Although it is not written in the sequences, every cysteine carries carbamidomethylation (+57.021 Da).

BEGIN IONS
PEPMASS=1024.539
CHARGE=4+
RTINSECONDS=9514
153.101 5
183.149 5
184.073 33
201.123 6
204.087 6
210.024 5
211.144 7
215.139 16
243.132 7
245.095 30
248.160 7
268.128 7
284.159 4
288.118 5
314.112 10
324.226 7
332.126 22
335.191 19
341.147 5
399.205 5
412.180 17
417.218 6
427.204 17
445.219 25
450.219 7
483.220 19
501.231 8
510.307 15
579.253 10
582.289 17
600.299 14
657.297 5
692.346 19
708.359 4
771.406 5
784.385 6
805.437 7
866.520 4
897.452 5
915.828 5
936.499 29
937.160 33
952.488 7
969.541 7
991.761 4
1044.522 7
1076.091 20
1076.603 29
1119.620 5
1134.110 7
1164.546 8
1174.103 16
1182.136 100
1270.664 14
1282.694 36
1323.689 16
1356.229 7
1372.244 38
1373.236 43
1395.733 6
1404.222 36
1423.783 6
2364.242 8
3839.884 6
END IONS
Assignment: GTEAAAVTTIEIMPM[Oxidation]SLPDTIMLNRPFLLFILEDSTK
ID confidence: fairly high, 85%
Close rivals: GTEAAAVTTIEIM[Oxidation]PMSLPDTIMLNRPFLLFILEDSTK (very low, 5%)
Mods: oxidation on M15; Formula: C183H300N42O57S3; Calculated mass: 4094.1030 Da; Matched intensity: 55%; Cleavages seen: 14 of 36; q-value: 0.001; Source protein: Alpha-1-antitrypsin homolog (LOC106608112, A0A1S3SAE4); Protein positions: 376-412; Protein's organism: Salmo salar; Neutral mass: 4094.127 Da; Residues the ladder does not order: G1-E3, T8-E11, I12-M13, P14-L17, P18-D19, T20-L29, T36-K37
Interpreted peaks (best match): 183.149 -> internal-LP-CO, 201.123 -> internal-VT, 211.144 -> internal-LP, 215.139 -> internal-TI, 243.132 -> internal-IE, 245.095 -> internal-PM[Oxidation], 248.160 -> y(2), 288.118 -> b(3), 332.126 -> internal-PM[Oxidation]S, 335.191 -> y(3), 341.147 -> b(4)-H2O, 412.180 -> b(5)-H2O, 450.219 -> y(4), 483.220 -> b(6)-H2O, 501.231 -> b(6), 579.253 -> y(5), 582.289 -> b(7)-H2O, 600.299 -> b(7), 692.346 -> y(6), 784.385 -> b(9)-H2O, 805.437 -> y(7), 897.452 -> b(10)-H2O, 936.499 -> y(24)+++, 952.488 -> y(8), 1044.522 -> b(11), 1076.091 -> y(18)++, 1182.136 -> y(20)++, 1372.244 -> y(24)-CH4SO++, 1395.733 -> y(24)-NH3++, 1404.222 -> y(24)++

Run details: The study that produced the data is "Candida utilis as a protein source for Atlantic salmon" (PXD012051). The sample under study is from Salmo salar. Experimental condition: material: blood plasma. The protease used was trypsin. MS used: Q Exactive.